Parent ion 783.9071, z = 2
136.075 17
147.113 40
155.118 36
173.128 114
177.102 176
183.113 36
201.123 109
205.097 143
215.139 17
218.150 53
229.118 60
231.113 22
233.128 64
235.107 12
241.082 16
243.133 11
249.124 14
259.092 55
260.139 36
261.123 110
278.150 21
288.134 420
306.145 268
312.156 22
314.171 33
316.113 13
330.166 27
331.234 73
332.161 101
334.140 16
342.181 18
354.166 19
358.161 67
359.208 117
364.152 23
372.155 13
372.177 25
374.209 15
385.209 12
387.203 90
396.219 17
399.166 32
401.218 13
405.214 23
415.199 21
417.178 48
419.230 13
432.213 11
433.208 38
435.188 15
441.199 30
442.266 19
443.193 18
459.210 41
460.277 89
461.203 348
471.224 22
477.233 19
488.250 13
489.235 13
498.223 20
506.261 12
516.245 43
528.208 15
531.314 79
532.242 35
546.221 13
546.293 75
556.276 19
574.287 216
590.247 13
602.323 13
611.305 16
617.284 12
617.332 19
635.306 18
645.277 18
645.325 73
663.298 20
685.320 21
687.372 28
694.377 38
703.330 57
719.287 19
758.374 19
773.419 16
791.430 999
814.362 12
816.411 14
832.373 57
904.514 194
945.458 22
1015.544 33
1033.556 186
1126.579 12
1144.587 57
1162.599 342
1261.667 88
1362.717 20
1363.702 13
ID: GFTVEEIPYAEIAK (firm)
Mods: none
Formula: C73H111N15O23
Monoisotopic mass: 1565.7977 Da
Error: +1.2 ppm
Share of listed intensity explained: 81%
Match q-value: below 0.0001
Measured neutral mass: 1565.800 Da
Matched peaks:
y1: 147.113
y2: 218.150
y3: 331.234
y4: 460.277
y5: 531.314
y6: 694.377
y7: 791.430
y7²⁺: 396.219
y8: 904.514
y9: 1033.556
y10: 1162.599
y11: 1261.667
y12: 1362.717
b2: 205.097
b3: 306.145
b4: 405.214
b6: 663.298
y2-NH3: 201.123
y4-H2O: 442.266
y7-H2O: 773.419
y9-H2O: 1015.544
y10-H2O: 1144.587
b3-H2O: 288.134
b4-H2O: 387.203
b5-H2O: 516.245
b7-H2O: 758.374
a2: 177.102
a3: 278.150
a6: 635.306
int(EI-CO): 215.139
int(VE): 229.118
int(FT-H2O): 231.113
int(PY-CO): 233.128
int(YA): 235.107
int(EE-H2O): 241.082
int(EI): 243.133
int(FT): 249.124
int(EE): 259.092
int(PY): 261.123
int(TVE-H2O): 312.156
int(AEI): 314.171
int(TVE): 330.166
int(PYA): 332.161
int(EEI-H2O): 354.166
int(VEE): 358.161
int(YAE): 364.152
int(EEI): 372.177
int(IPY): 374.209
int(AEIA): 385.209
int(TVEE): 459.210
int(PYAE): 461.203
int(FTVE): 477.233
int(PYAEI): 574.287
int(PYAEIA): 645.325
imm. Y: 136.075

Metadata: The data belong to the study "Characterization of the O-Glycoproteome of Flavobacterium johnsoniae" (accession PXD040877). Sample: Flavobacterium johnsoniae UW101. The study characterises the O-glycoproteome of the gliding Bacteroidota bacterium Flavobacterium johnsoniae, identifying glycosylation sites and the major glycan structure. Cells were fractionated into membrane (cell envelope), soluble and culture fluid fractions. Each fraction was separated by SDS-PAGE into 12 bands and analysed. Sample details: strain: UW101; extract: SDS-PAGE gel bands, trypsin digest. Digestion protease: trypsin. Measured on Orbitrap Fusion Lumos.